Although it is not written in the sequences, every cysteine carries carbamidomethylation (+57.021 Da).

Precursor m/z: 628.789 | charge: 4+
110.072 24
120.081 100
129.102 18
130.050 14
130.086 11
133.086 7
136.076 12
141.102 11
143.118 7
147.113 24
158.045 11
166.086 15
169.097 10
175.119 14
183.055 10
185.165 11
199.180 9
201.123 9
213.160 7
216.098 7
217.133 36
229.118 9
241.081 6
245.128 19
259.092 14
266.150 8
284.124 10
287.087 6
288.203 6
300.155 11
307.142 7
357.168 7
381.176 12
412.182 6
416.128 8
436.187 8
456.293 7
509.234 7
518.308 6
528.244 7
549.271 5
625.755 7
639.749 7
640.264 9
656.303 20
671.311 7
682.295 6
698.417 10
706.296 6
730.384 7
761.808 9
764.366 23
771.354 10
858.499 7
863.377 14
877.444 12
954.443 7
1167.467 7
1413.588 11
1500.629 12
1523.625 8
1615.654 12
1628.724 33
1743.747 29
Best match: FPPADQLDSAEANQLLSQLCEK, carrying a calcium ion in place of two protons (+37.947 Da) at an undetermined site (strong)
Species: Spodoptera frugiperda; Precursor neutral mass: 2511.127 Da
Peaks accounted for: 120.081: imm(F), 129.102: y1-18, 130.086: y1-17, 141.102: internal PA-28, 147.113: y1, 169.097: internal PA, 201.123: internal LS, 216.098: internal SQ, 217.133: a2, 229.118: internal LD, 245.128: b2, 266.150: internal PPA, 284.124: internal PAD, 381.176: internal PPAD, 412.182: internal PADQ, 436.187: y3, 509.234: internal PPADQ, 528.244: b5, 549.271: y4, 656.303: b6, 764.366: y6, 771.354: y13^2, 863.377: y15-18^2, 877.444: y7, 1628.724: y14, 1743.747: y15

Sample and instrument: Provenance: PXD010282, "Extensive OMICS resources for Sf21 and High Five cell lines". Species in the dataset: Spodoptera frugiperda and Trichoplusia ni. Experimental condition: strain: Sf21; material: cells; extract: tryptic peptides, high pH reversed-phase prefractionated; method: MaxQuant Andromeda peak list, HCD FTMS. Enzymatic digestion was performed using trypsin. Fragment peaks have been charge-reduced to 1+ wherever their charge could be determined.